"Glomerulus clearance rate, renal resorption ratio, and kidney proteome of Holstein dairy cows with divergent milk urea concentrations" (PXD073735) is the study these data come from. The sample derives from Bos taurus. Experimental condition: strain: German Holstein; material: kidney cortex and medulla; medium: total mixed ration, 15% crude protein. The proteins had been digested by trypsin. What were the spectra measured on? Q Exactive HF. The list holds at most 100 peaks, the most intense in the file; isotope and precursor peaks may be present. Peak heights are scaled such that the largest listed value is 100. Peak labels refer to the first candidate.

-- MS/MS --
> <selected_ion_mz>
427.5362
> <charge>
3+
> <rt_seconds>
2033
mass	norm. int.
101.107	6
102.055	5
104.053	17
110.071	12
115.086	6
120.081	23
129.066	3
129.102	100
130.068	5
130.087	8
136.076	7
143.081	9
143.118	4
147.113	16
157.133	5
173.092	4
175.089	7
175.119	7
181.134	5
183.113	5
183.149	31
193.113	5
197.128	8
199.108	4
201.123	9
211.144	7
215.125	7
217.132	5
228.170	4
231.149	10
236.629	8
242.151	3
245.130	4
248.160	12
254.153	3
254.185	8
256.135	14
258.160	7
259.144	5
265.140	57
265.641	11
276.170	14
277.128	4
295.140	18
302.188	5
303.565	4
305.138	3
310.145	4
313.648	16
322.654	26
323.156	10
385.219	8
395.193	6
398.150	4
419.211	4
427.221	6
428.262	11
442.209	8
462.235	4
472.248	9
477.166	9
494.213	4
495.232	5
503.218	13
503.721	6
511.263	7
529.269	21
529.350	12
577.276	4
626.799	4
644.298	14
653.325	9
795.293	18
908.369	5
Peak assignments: 101.107: a1, 110.071: Imm-H, 120.081: Imm-F, 129.102: y1-18, 130.087: y1-17, 147.113: y1, 183.149: int(PL-28), 193.113: y3^2+, 211.144: int(PL), 217.132: int(FP-28), 236.629: y4^2+, 245.130: int(FP), 248.160: y2, 256.135: y5-18^2+, 258.160: b2-18, 259.144: b2-17, 265.140: y5^2+, 265.641: y5^2+ iso1, 276.170: b2, 310.145: b5-18^2+, 313.648: y6-18^2+, 322.654: y6^2+, 323.156: y6^2+ iso1, 385.219: y3, 398.150: y7^2+, 472.248: y4, 477.166: int(PLC(triox)D), 494.213: y9-18^2+, 503.218: y9^2+, 503.721: y9^2+ iso1, 511.263: y5-18, 529.269: y5, 644.298: y6, 795.293: y7, 908.369: y8
Candidate sequences:
1) KFPLC(triox)DGSHTK (90%)
Calculated mass: 1279.5867 Da
Precursor error: +0.1 ppm
Intensity explained: 67%
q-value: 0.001
Source protein: CDGSH iron-sulfur domain-containing protein 1 (CISD1, Q3ZBU2)
Position in protein: 77-87
Species: Bos taurus
Order not shown by the fragments: K1-F2